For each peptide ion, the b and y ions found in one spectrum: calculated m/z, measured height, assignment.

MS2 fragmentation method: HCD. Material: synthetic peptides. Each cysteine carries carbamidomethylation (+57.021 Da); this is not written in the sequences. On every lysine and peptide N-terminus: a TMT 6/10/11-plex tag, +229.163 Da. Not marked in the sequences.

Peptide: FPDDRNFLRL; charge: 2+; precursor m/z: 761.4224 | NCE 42
132.102,3 = y1;
288.203,13 = y2;
377.239,100 = b1;
401.287,6 = y3;
409.753,10 = y6^2;
430.727,4 = b5^2;
467.267,20 = y7^2;
474.291,3 = b2;
487.748,5 = b6^2;
548.355,8 = y4;
561.282,3 = b7^2;
573.307,5 = y9^2;
589.318,54 = b3;
617.825,8 = b8^2;
662.398,14 = y5;
695.875,30 = b9^2;
704.345,42 = b4;
818.500,22 = y6;
860.446,4 = b5;
933.526,7 = y7

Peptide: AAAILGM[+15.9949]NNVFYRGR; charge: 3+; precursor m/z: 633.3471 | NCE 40
175.119,24 = y1;
194.624,2 = y3^2;
232.140,17 = y2;
276.156,2 = y4^2;
301.207,20 = b1;
349.690,5 = y5^2;
372.244,27 = b2;
388.242,3 = y3;
399.224,6 = y6^2;
443.282,89 = b3;
456.246,6 = y7^2;
513.267,10 = y8^2;
551.305,5 = y4;
556.366,100 = b4;
669.450,28 = b5;
698.373,8 = y5;
726.471,31 = b6;
797.442,3 = y6;
911.485,2 = y7;
1025.528,1 = y8

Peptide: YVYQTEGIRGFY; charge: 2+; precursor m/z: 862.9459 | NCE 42
182.081,8 = y1;
329.150,7 = y2;
393.234,100 = b1;
421.214,6 = y7^2;
492.302,76 = b2;
542.272,12 = y4;
655.365,56 = b3;
670.364,4 = b9^2;
712.378,50 = y6;
783.424,45 = b4;
841.420,12 = y7;
884.472,18 = b5;
942.468,14 = y8;
1013.514,19 = b6;
1070.536,53 = b7;
1183.620,6 = b8;
1233.590,23 = y10;
1332.658,22 = y11

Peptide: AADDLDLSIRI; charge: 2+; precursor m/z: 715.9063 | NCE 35
288.203,7 = y2;
301.207,36 = b1;
372.244,13 = b2;
401.287,14 = y3;
487.271,36 = b3;
488.319,42 = y4;
601.403,91 = y5;
602.298,69 = b4;
650.359,17 = b10^2;
715.382,9 = b5;
829.514,29 = y7;
830.409,100 = b6;
943.493,7 = b7;
944.541,18 = y8;
1030.525,14 = b8;
1130.605,6 = y10

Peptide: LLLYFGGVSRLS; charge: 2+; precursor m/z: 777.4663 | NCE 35
219.134,7 = y2;
343.254,100 = b1;
456.338,78 = b2;
462.267,6 = y4;
569.422,58 = b3;
618.357,10 = y6;
668.403,60 = b10^2;
675.378,29 = y7;
724.945,18 = b11^2;
732.486,37 = b4;
822.447,34 = y8;
879.554,13 = b5;
936.576,7 = b6;
985.510,49 = y9;
993.597,29 = b7;
1098.594,39 = y10;
1211.678,38 = y11

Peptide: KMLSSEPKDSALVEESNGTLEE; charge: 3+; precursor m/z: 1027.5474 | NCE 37
148.060,7 = y1;
277.103,13 = y2;
294.218,6 = b1^2;
359.738,5 = b2^2;
390.187,6 = y3;
416.280,13 = b3^2;
459.796,7 = b4^2;
503.312,10 = b5^2;
567.833,32 = b6^2;
587.428,20 = b1;
718.469,8 = b2;
794.989,16 = b8^2;
831.553,10 = b3;
852.502,93 = b9^2;
896.018,29 = b10^2;
918.585,7 = b4;
931.537,93 = b11^2;
988.079,100 = b12^2;
1005.617,6 = b5;
1037.613,80 = b13^2;
1102.134,65 = b14^2;
1134.659,34 = b6;
1166.656,35 = b15^2;
1210.172,13 = b16^2;
1267.193,12 = b17^2;
1295.704,7 = b18^2

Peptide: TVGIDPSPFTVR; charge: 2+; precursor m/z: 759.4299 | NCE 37
175.119,12 = y1;
274.187,2 = y2;
331.218,17 = b1;
375.235,1 = y3;
430.286,8 = b2;
487.308,11 = b3;
600.392,7 = b4;
619.356,3 = y5;
715.419,54 = b5;
803.441,100 = y7;
899.504,8 = b7;
918.468,2 = y8;
1088.573,4 = y10;
1187.642,3 = y11;
1343.741,1 = b11

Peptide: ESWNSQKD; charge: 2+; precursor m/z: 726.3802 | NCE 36
359.213,100 = b1;
446.245,47 = b2;
491.303,41 = y2;
619.361,18 = y3;
632.324,32 = b3;
659.861,75 = b7^2;
706.393,51 = y4;
746.367,40 = b4;
820.436,40 = y5;
833.399,13 = b5;
961.458,18 = b6;
1006.516,23 = y6;
1093.548,43 = y7

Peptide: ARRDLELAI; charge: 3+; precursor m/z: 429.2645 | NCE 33
132.102,39 = y1;
203.139,14 = y2;
307.208,5 = b3^2;
316.223,5 = y3;
364.722,16 = b4^2;
421.264,7 = b5^2;
457.308,2 = b2;
485.785,100 = b6^2;
542.327,57 = b7^2;
577.846,43 = b8^2